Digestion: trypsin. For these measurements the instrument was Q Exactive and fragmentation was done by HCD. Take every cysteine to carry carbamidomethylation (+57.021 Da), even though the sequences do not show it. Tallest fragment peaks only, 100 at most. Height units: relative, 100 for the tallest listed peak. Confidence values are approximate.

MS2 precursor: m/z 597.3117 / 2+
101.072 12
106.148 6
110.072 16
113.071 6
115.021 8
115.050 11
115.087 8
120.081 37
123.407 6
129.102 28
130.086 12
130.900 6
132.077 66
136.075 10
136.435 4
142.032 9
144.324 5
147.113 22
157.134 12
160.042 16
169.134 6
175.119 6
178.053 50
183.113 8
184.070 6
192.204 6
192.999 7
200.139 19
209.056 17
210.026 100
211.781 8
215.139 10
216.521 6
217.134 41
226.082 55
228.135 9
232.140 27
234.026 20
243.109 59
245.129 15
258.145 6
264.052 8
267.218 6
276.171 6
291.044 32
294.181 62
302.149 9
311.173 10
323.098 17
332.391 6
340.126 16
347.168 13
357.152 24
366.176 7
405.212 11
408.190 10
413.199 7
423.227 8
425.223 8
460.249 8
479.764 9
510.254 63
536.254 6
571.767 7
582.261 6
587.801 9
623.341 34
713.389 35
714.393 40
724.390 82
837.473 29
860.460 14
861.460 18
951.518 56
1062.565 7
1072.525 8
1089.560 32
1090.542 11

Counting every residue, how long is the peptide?
Number of residues: 10.

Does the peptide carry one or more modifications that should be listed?
No.

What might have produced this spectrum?
NQNITLSEFK
Match probability: 0.99

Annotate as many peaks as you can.
y1 +K 147.113, y2 +F 294.181, y3 +E 423.227, y4 +S 510.254, y5 +L 623.341, y6 +T 724.390, y7 +I 837.473, y8 +N 951.518, b2 +NQ 243.109, b3 +N 357.152, y1-H2O 129.102, y1-NH3 130.086, y2-H2O 276.171, y3-H2O 405.212, b2-NH3 226.082, b3-NH3 340.126, imm(Q) 101.072, imm(F) 120.081

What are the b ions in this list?
b2 and b3.

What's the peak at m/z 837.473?
You are looking at y7 at m/z 837.473, which corresponds to the last 7 residues (ITLSEFK), charge 1+.

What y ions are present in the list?
y1, y2, y3, y4, y5, y6, y7 and y8.